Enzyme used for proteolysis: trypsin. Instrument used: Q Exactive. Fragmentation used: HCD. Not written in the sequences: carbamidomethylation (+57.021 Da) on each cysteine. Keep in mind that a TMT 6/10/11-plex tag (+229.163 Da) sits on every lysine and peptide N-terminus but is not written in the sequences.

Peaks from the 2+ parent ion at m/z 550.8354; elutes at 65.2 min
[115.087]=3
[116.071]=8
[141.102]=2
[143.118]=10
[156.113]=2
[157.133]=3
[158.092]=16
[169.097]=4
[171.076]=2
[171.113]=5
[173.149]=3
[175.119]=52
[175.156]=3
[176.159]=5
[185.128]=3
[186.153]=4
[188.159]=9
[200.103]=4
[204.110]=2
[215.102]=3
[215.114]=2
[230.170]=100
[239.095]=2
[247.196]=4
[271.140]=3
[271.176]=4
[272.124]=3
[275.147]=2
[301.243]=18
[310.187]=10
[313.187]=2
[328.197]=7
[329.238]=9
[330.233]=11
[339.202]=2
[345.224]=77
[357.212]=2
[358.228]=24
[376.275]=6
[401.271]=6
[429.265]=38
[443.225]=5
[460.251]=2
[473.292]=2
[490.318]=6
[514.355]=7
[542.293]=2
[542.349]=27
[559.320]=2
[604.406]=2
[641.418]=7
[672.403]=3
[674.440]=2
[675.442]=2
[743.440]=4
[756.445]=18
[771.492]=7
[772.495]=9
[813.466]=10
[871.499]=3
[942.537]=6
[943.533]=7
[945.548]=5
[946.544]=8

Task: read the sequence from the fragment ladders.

The precursor ion (m/z 550.8354, charge 2+) has a neutral mass of 1099.656 Da.

y ladder, read from the C-terminal end, beginning with water plus a proton (19.018):
y1 175.119: +156.101 = R
y3 345.224: +170.105 = a gap that may be A + V, or G + L/I (this step gives no order)
y4 460.251: +115.027 = D
y5 559.320: +99.069 = V
y6 672.403: +113.083 = L/I
y7 743.440: +71.037 = A
Subtracting the last y ion from MH+: 357.22 = Q with the terminal +229.16

b series, read from the N-terminus, beginning at a proton (1.007):
b1 358.228: +357.221 = Q with the terminal +229.16
b2 429.265: +71.037 = A
b3 542.349: +113.084 = L/I
b4 641.418: +99.069 = V
b5 756.445: +115.027 = D
b6 813.466: +57.021 = G
Step from the last b ion to MH+ less water: 269.19 = a gap that may be L/I + R (this step gives no order)

The complement of y 175.119 lies 113.09 from b 813.466: L/I

Match = QAIVDGLR, mass (calc.) = 1099.655 Da. The steps do not tell L from I, so the letters chosen there are not shown by the ladders.

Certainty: confident
Assigned peaks: 143.118 is int(GL-CO), 157.133 is int(AI-CO), 158.092 is y1-NH3, 171.113 is int(GL), 175.119 is y1, 185.128 is int(AI), 215.102 is int(VD), 230.170 is whole tag, 271.176 is y2-NH3, 272.124 is int(VDG), 328.197 is y3-NH3, 330.233 is a1, 345.224 is y3, 358.228 is b1, 401.271 is a2, 429.265 is b2, 443.225 is y4-NH3, 460.251 is y4, 514.355 is a3, 542.293 is y5-NH3, 542.349 is b3, 559.320 is y5, 641.418 is b4, 672.403 is y6, 743.440 is y7, 756.445 is b5, 813.466 is b6